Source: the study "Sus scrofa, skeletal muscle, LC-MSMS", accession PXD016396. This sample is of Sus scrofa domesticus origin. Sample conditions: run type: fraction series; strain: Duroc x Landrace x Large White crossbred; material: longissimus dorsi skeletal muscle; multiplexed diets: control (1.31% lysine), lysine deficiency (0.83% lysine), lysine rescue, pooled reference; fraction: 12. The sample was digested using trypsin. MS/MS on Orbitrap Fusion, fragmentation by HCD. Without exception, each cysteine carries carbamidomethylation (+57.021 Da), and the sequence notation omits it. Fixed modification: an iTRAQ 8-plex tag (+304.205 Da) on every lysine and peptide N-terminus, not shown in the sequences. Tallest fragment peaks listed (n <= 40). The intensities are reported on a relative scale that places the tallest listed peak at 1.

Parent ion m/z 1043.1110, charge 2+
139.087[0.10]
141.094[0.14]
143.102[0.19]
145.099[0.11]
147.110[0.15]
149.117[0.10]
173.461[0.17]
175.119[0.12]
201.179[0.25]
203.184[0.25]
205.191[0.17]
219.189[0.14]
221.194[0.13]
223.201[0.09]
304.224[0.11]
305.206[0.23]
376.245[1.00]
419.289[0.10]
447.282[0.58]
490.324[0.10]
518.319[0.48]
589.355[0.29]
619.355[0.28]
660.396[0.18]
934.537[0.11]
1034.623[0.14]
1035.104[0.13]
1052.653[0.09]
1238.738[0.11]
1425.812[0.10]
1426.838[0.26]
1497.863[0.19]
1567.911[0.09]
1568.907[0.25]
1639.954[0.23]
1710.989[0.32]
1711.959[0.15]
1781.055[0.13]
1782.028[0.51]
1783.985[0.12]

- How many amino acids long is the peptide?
  Its length is 15 residues.

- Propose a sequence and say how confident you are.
  AAAAASTSVKPIFSR [99%]

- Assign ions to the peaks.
  - b1, 376.245
- b2, 447.282
- b3, 518.319
- b4, 589.355
- y5, 619.355
- b5, 660.396
- precursor-NH3++, 1034.623
- y1, 175.119
- a2, 419.289
- y10, 1425.812
- a3, 490.324
- y12, 1567.911

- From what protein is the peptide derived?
  NADH dehydrogenase [ubiquinone] 1 alpha subcomplex subunit 6 (A0A8D1W6V0), residues 35 to 49; the same sequence is also encoded elsewhere (other genes: 5).

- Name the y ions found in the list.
  y1, y5, y10 and y12.

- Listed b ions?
  b1, b2, b3, b4 and b5.

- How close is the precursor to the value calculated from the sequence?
  With a calculated m/z of 1043.1174, the error comes to -6.2 ppm.